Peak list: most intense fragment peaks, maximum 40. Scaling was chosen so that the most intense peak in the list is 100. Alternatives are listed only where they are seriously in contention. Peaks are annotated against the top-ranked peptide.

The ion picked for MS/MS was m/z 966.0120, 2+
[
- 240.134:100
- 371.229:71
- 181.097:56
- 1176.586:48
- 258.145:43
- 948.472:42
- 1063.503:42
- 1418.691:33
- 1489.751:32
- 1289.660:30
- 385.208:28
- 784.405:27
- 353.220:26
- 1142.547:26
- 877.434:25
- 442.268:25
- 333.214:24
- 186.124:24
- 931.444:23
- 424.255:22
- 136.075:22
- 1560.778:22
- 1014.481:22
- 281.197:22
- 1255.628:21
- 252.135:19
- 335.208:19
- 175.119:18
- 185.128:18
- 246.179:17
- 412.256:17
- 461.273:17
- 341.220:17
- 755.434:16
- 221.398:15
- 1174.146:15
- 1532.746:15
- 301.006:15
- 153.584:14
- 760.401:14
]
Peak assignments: 246.179: y2 +VK; 333.214: y3 +S; 461.273: y5 +GA; 877.434: y9; 948.472: y10 +A; 1063.503: y11 +D; 1176.586: y12 +L; 1289.660: y13 +L; 1418.691: y14 +E; 1489.751: y15 +A; 1560.778: y16 +A; 258.145: b2 +EK; 371.229: b3 +L; 442.268: b4 +A; 755.434: b7 +AEL; 931.444: y10-NH3; 240.134: b2-H2O; 353.220: b3-H2O; 424.255: b4-H2O; 185.128: LA internal; 385.208: LAAE internal
First choice: EKLAAELLDASNNTGASVK - high, 99%
Modified residues: none
Error: +4.5 ppm
Neutral mass: 1930.009 Da
Order not shown by the fragments: E1-K2, S11-T14, G15-A16, V18-K19

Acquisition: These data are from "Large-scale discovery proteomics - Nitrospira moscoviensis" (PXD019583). The specimen is from Nitrospira moscoviensis. The sample: strain: M-1; genome: NZ_CP011801.1; material: cells; medium: NOB mineral salts medium with nitrite; setting: membrane bioreactor, steady state; extract: membrane protein fraction (DDM solubilised). Protease for the digest: trypsin. Which instrument? Q Exactive.